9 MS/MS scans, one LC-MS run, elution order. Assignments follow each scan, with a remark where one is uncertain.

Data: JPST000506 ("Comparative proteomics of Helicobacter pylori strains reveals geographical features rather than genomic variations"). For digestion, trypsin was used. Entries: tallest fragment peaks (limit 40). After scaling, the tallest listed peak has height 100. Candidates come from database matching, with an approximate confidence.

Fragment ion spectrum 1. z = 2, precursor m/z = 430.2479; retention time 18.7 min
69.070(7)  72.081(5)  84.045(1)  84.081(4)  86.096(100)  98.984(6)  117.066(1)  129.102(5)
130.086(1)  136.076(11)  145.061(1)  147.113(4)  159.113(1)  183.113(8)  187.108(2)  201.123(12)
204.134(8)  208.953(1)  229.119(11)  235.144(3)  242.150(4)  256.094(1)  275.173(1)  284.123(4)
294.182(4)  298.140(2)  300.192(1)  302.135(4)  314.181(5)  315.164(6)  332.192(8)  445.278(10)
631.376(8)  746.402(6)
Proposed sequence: IDSVIQGK
Confidence in the match: 98%
Theoretical neutral mass: 858.4811 Da; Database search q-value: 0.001; Stretches of unproven order: S3-V4
Labelled peaks:
m/z 72.081: imm V
m/z 84.045: imm Q-NH3
m/z 84.081: imm K-NH3
m/z 86.096: imm L/I
m/z 129.102: y1-H2O+
m/z 130.086: y1-NH3+
m/z 147.113: y1+
m/z 187.108: y2-NH3+
m/z 201.123: a2+
m/z 204.134: y2+
m/z 229.119: b2+
m/z 242.150: internal IQ
m/z 284.123: internal DSV-H2O
m/z 298.140: b3-H2O+
m/z 300.192: internal SVI
m/z 302.135: internal DSV
m/z 314.181: y3-H2O+
m/z 315.164: y3-NH3+
m/z 332.192: y3+
m/z 445.278: y4+
m/z 631.376: y6+
m/z 746.402: y7+

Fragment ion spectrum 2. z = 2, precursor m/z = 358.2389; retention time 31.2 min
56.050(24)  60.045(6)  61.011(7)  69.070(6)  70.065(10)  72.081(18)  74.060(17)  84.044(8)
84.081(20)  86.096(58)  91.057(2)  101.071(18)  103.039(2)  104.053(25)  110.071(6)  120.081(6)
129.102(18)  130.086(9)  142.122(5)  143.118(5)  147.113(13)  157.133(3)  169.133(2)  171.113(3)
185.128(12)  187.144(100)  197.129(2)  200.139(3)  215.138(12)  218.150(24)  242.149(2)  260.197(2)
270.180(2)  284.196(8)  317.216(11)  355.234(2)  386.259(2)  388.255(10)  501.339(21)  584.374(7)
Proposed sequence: TIIAVAK
Confidence in the match: 90%
Theoretical neutral mass: 714.4640 Da; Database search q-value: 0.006; Stretches of unproven order: T1-I2
Labelled peaks:
m/z 72.081: imm V
m/z 74.060: a1+
m/z 84.081: imm K-NH3
m/z 86.096: imm L/I
m/z 129.102: y1-H2O+
m/z 130.086: y1-NH3+
m/z 143.118: internal AV-CO
m/z 147.113: y1+
m/z 157.133: internal IA-CO
m/z 171.113: internal AV
m/z 185.128: internal IA
m/z 187.144: a2+
m/z 197.129: b2-H2O+
m/z 200.139: y2-H2O+
m/z 215.138: b2+
m/z 218.150: y2+
m/z 242.149: internal AVA
m/z 284.196: internal IAV
m/z 317.216: y3+
m/z 355.234: internal IAVA
m/z 388.255: y4+
m/z 501.339: y5+

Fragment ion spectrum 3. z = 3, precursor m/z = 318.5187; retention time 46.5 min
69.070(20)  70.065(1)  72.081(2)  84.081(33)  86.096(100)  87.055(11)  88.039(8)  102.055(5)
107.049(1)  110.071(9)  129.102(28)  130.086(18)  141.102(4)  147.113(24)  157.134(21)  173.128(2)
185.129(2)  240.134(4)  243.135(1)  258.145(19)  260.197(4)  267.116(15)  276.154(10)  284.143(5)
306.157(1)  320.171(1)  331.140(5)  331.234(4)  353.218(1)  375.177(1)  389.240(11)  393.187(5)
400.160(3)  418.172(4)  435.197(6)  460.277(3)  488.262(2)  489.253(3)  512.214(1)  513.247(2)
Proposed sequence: not identified

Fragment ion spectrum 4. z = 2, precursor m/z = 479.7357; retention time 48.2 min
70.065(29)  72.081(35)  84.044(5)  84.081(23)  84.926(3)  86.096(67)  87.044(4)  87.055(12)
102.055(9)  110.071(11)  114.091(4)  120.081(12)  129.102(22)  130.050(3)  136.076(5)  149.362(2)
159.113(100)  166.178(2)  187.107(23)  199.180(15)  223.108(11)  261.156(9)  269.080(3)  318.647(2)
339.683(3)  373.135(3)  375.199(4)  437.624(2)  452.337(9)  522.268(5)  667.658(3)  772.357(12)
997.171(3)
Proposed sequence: SVSYFNNK
Confidence in the match: 75%
Next best: something else - 25%
Labelled peaks:
m/z 72.081: imm V
m/z 84.081: imm K-NH3
m/z 87.055: imm N
m/z 120.081: imm F
m/z 129.102: y1-H2O+
m/z 136.076: imm Y
m/z 159.113: a2+
m/z 187.107: b2+
m/z 261.156: y2+
m/z 375.199: y3+
m/z 522.268: y4+
m/z 772.357: y6+

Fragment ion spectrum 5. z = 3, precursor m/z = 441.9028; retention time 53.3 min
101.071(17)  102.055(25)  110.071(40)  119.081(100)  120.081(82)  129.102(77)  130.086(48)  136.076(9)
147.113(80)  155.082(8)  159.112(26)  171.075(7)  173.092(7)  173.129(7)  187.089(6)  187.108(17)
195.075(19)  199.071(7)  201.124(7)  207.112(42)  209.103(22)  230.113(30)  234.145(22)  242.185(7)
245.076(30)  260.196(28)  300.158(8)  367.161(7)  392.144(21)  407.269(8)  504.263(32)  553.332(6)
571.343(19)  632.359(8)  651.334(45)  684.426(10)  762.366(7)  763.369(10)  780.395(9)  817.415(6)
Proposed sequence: unknown

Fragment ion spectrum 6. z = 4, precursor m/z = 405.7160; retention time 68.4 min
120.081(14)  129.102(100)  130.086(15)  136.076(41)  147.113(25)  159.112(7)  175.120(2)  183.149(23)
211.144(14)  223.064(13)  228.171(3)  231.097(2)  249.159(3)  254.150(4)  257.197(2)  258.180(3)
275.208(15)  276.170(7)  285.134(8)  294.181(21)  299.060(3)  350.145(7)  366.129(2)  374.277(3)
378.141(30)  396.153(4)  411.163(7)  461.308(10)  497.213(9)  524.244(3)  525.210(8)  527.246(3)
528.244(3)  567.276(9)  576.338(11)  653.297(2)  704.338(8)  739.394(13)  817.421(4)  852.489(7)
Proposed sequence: EEHFKPLYDSVKK
Confidence in the match: 99%
Theoretical neutral mass: 1618.8355 Da; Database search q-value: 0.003; Protein match: Enoyl-[acyl-carrier-protein] reductase [NADH] (fabI, A0A086RSH0); Stretches of unproven order: E1-H3, F4-P6
Labelled peaks:
m/z 120.081: imm F
m/z 129.102: y1-H2O+
m/z 130.086: y1-NH3+
m/z 136.076: imm Y
m/z 147.113: y1+
m/z 183.149: internal PL-CO
m/z 211.144: internal PL
m/z 228.171: internal VK
m/z 231.097: a2+
m/z 257.197: y2-H2O+
m/z 258.180: y2-NH3+
m/z 275.208: y2+
m/z 276.170: internal FK
m/z 285.134: internal HF
m/z 366.129: internal YDS
m/z 374.277: y3+
m/z 378.141: b3-H2O+
m/z 396.153: b3+
m/z 461.308: y4+
m/z 525.210: b4-H2O+
m/z 576.338: y5+
m/z 653.297: b5-H2O+
m/z 739.394: y6+
m/z 852.489: y7+

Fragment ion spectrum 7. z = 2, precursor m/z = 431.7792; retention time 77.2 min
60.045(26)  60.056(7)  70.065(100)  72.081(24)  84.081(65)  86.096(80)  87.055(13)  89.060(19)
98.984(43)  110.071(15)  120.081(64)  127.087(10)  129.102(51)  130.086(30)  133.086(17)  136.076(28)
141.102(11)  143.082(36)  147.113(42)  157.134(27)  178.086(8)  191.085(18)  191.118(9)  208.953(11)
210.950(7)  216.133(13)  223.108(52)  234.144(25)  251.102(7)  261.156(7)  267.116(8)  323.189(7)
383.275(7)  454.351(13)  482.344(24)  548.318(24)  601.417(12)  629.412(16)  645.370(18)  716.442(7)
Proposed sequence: RLIVFSK
Confidence in the match: 55%
Next best: something else - 45%
Labelled peaks:
m/z 60.045: imm S
m/z 72.081: imm V
m/z 84.081: imm K-NH3
m/z 86.096: imm L/I
m/z 120.081: imm F
m/z 129.102: y1-H2O+
m/z 130.086: y1-NH3+
m/z 147.113: y1+
m/z 216.133: y2-H2O+
m/z 234.144: y2+
m/z 383.275: b3+
m/z 454.351: a4+
m/z 482.344: b4+
m/z 601.417: a5+
m/z 629.412: b5+
m/z 716.442: b6+

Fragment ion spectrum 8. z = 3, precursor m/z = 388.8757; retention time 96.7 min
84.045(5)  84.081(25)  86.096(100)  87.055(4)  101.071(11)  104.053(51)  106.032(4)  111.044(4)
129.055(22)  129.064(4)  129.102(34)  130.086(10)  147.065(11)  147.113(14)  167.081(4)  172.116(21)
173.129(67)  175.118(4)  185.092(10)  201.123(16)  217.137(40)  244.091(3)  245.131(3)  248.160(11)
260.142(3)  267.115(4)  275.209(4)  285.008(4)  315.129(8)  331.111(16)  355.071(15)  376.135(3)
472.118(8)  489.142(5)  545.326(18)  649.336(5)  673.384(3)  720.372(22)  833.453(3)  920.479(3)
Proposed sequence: no peptide assigned

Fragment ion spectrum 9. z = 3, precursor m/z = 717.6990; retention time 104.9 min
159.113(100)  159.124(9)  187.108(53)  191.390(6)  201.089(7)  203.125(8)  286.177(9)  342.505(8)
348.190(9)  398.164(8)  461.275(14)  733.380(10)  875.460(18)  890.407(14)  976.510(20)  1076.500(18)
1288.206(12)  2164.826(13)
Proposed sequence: SVVANDRNYGVTGSGNVLSNK
Confidence in the match: 90%
Theoretical neutral mass: 2150.0716 Da; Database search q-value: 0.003; Stretches of unproven order: S1-V2, A4-G10, G13-V17, S19-K21
Labelled peaks:
m/z 159.113: a2+
m/z 187.108: b2+
m/z 286.177: b3+
m/z 348.190: y3+
m/z 461.275: y4+
m/z 875.460: y9+
m/z 976.510: y10+
m/z 1076.500: b10+